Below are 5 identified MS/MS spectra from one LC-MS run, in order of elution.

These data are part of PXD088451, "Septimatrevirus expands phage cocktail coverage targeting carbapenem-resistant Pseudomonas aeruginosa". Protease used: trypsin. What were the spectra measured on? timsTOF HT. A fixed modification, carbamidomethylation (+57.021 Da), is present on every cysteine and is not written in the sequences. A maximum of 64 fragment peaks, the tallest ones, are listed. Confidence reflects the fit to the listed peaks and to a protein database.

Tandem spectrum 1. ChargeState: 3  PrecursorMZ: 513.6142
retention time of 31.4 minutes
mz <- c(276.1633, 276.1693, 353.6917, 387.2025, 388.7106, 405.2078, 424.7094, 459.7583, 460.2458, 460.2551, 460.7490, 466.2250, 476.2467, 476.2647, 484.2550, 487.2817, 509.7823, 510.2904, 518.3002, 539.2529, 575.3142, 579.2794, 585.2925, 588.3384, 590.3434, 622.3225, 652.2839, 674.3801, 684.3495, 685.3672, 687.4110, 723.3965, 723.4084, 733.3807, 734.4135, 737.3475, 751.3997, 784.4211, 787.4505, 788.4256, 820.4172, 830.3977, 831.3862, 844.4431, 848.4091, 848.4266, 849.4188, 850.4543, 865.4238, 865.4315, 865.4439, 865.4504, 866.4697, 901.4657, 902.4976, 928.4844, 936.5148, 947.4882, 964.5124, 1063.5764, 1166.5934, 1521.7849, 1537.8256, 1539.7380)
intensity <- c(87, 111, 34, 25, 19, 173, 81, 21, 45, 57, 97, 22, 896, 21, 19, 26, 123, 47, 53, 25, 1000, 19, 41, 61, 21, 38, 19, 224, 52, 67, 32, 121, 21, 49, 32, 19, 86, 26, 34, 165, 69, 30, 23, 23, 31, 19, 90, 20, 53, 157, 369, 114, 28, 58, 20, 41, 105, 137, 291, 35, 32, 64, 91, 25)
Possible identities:
  KKTETYNVVAETR	secure, 99%
PTMs: none; Measured neutral mass: 1537.821 Da
Matched peaks: 276.1693 y2; 405.2078 y3; 476.2467 y4; 575.3142 y5; 674.3801 y6; 788.4256 y7; 487.2817 b4; 588.3384 b5; 751.3997 b6; 865.4439 b7; 964.5124 b8; 1063.5764 b9; 387.2025 y3-H2O; 733.3807 b6-H2O; 848.4091 b7-NH3; 424.7094 b7-NH3++; 947.4882 b8-NH3; 723.4084 a6; 936.5148 a8

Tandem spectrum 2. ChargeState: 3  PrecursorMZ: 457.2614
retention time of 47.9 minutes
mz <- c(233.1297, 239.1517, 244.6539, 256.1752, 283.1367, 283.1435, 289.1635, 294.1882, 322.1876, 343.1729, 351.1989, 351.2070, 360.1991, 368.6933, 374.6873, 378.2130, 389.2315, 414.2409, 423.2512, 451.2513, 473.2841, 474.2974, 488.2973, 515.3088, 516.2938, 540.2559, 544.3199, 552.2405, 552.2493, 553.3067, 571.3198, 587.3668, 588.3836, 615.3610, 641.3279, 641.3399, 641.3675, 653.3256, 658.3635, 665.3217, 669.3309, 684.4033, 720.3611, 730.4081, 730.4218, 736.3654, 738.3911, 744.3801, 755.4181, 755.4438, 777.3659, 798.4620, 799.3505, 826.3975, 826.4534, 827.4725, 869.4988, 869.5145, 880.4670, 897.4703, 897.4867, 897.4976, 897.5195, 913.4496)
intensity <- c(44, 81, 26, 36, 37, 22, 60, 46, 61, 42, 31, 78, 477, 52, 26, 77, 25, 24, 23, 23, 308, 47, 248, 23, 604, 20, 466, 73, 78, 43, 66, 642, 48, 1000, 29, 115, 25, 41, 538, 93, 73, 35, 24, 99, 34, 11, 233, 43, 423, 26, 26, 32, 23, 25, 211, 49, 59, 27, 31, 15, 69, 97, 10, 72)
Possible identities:
  VRPYVPNALANR	secure, 99%
PTMs: none; Protein: Endolysin (A0A6M4B769); Measured neutral mass: 1368.762 Da
Matched peaks: 289.1635 y2; 360.1991 y3; 473.2841 y4; 544.3199 y5; 658.3635 y6; 755.4181 y7; 378.2130 y7++; 256.1752 b2; 516.2938 b4; 615.3610 b5; 826.4534 b7; 897.4976 b8; 343.1729 y3-NH3; 641.3399 y6-NH3; 738.3911 y7-NH3; 239.1517 b2-NH3; 880.4670 b8-NH3; 488.2973 a4; 587.3668 a5; 798.4620 a7; 869.4988 a8

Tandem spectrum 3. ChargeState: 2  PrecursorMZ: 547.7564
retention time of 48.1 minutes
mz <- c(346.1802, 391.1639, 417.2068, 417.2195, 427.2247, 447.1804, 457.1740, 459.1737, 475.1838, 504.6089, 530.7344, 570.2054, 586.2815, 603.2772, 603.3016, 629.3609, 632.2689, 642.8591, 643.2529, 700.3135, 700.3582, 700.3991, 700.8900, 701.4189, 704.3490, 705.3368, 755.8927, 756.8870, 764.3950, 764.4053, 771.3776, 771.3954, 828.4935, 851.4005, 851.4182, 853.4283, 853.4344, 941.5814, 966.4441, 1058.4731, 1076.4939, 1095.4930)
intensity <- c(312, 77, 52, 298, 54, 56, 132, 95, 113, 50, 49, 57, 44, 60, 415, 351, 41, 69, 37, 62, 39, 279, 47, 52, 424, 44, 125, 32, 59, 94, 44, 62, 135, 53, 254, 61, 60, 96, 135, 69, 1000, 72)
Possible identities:
  QDFTWAGNR	secure, 99%
PTMs: none; Measured neutral mass: 1093.498 Da
Matched peaks: 346.1802 y3; 417.2195 y4; 603.3016 y5; 704.3490 y6; 851.4182 y7; 966.4441 y8; 391.1639 b3; 417.2068 y7-H2O++; 475.1838 b4-NH3

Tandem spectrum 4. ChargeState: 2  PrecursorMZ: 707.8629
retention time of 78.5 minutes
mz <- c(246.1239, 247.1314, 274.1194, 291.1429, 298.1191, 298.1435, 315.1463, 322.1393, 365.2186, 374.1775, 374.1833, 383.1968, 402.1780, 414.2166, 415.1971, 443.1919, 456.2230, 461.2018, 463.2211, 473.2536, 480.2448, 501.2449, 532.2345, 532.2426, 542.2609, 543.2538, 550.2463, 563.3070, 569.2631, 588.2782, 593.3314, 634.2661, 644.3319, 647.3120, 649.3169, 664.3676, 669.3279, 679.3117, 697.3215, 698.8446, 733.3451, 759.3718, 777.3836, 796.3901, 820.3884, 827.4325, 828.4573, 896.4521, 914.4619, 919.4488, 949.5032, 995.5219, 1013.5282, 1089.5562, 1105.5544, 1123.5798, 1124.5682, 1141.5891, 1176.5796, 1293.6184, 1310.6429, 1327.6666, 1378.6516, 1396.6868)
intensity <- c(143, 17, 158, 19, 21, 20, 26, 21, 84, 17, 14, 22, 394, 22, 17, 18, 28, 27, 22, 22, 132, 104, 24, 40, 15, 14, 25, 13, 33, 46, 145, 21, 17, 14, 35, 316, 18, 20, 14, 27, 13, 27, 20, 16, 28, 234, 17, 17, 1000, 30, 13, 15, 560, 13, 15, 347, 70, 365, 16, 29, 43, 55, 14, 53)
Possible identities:
  SWQVSYALDFAK	probable, 90%
PTMs: none; Measured neutral mass: 1413.711 Da
Matched peaks: 365.2186 y3; 480.2448 y4; 593.3314 y5; 664.3676 y6; 827.4325 y7; 414.2166 y7++; 914.4619 y8; 1013.5282 y9; 1141.5891 y10; 1327.6666 y11; 274.1194 b2; 402.1780 b3; 501.2449 b4; 588.2782 b5; 463.2211 y4-NH3; 896.4521 y8-H2O; 995.5219 y9-H2O; 1123.5798 y10-H2O; 1124.5682 y10-NH3; 1310.6429 y11-NH3; 246.1239 a2; 374.1833 a3; 473.2536 a4; 698.8446 parent-H2O++; 315.1463 internal WQ; 322.1393 internal SYA

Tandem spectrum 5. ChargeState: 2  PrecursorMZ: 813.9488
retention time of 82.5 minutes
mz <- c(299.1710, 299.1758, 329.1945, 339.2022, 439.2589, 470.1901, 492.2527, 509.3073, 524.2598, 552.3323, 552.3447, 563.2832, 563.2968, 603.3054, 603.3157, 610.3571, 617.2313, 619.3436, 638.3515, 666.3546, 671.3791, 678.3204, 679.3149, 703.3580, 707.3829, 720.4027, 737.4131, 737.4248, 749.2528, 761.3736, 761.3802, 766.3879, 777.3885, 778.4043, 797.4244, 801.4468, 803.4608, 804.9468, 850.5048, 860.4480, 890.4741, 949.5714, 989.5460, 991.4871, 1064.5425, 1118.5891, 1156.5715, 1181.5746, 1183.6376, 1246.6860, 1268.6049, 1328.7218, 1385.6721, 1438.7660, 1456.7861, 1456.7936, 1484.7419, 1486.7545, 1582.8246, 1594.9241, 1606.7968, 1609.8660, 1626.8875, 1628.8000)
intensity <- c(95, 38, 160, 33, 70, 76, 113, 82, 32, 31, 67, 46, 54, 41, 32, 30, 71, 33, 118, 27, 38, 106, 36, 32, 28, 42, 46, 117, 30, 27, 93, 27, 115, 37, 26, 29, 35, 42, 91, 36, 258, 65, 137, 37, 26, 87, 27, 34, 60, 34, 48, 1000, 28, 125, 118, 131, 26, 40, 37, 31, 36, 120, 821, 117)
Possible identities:
  LGQPLEVLVDAYPGR	secure, 99%
PTMs: none; Measured neutral mass: 1625.883 Da
Matched peaks: 329.1945 y3; 492.2527 y4; 563.2968 y5; 678.3204 y6; 777.3885 y7; 890.4741 y8; 989.5460 y9; 1118.5891 y10; 1328.7218 y12; 1456.7861 y13; 299.1710 b3; 509.3073 b5; 638.3515 b6; 737.4248 b7; 850.5048 b8; 949.5714 b9; 1438.7660 y13-H2O; 720.4027 b7-NH3; 610.3571 a6; 804.9468 parent-H2O++; 1626.8875 parent; 339.2022 internal QPL; 439.2589 internal PLEV